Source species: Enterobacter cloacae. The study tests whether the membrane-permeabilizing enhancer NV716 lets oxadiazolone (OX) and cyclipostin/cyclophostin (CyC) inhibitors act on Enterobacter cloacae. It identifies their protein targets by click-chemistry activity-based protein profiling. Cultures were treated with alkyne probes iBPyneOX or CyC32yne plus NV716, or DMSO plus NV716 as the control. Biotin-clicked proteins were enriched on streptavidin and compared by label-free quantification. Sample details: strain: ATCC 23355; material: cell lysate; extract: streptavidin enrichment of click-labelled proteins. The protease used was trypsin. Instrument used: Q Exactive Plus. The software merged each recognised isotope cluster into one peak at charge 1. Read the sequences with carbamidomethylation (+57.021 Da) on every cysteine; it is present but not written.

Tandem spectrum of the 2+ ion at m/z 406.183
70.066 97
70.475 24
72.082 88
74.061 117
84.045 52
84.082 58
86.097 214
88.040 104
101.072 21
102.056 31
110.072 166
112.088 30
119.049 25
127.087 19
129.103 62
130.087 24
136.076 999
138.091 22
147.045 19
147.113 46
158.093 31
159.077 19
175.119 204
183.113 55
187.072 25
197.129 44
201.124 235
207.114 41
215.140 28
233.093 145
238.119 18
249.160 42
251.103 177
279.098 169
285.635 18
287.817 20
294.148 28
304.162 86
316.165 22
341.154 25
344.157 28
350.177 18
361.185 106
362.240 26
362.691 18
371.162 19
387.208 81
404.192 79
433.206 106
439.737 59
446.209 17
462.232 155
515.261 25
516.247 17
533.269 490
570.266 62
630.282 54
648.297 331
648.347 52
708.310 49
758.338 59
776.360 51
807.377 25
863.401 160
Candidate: YDATGER [99%]
Molecular formula: C33H50N10O14 | Intensity explained: 57% | Cleavages seen: 6 of 6 | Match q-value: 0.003 | Observed mass: 810.351 Da
Fragment ions:
y1 175.119
y2 304.162
y3 361.185
y4 462.232
y5 533.269
y6 648.297
b2 279.098
y1-NH3 158.093
y3-NH3 344.157
y5-H2O 515.261
y5-NH3 516.247
y6-H2O 630.282
a2 251.103
int(TG) 159.077
int(DA) 187.072
T immonium 74.061
E-H2O immonium 84.045
D immonium 88.040
E immonium 102.056
R-NH3 immonium 112.088
Y immonium 136.076